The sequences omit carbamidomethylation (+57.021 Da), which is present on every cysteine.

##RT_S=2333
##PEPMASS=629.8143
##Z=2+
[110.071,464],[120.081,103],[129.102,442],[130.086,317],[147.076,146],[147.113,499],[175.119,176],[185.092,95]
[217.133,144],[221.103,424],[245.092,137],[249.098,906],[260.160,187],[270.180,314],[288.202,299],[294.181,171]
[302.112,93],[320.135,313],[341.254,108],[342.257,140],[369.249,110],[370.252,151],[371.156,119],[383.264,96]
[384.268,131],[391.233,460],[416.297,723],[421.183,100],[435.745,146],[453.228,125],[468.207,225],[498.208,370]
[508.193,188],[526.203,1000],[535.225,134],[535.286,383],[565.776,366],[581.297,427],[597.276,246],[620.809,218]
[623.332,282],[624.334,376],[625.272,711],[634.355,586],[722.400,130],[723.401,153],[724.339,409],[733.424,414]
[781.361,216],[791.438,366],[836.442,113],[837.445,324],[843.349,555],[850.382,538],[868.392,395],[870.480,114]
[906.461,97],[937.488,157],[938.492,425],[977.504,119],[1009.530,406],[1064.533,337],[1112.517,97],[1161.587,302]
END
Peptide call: FN(-nh3)GSHVVGSPFK [fair, 70%]
Observed mass: 1257.614 Da
Fragment annotation: imm H (110.071), imm F (120.081), y1-H2O (129.102), y1-NH3 (130.086), y1 (147.113), int. SP (185.092), b2 (245.092), y2 (294.181), b3 (302.112), y3 (391.233), y8^2+ (435.745), a5 (498.208), b5-H2O (508.193), b5 (526.203), y5 (535.286), a6 (597.276), parent-H2O^2+ (620.809), b6 (625.272), y6 (634.355), b7 (724.339), y7 (733.424), b8 (781.361), b9-H2O (850.382), b9 (868.392), y8 (870.480), b11 (1112.517)

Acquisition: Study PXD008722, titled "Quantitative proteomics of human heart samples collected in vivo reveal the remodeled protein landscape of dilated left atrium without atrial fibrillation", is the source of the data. In terms of species, the sample is from Homo sapiens. Conditions of this sample: material: right atrium biopsy; clinical group: mitral valve regurgitation; fraction: 2. Protease used: trypsin. Mass spectrometer: Q Exactive. Fragmentation method: HCD.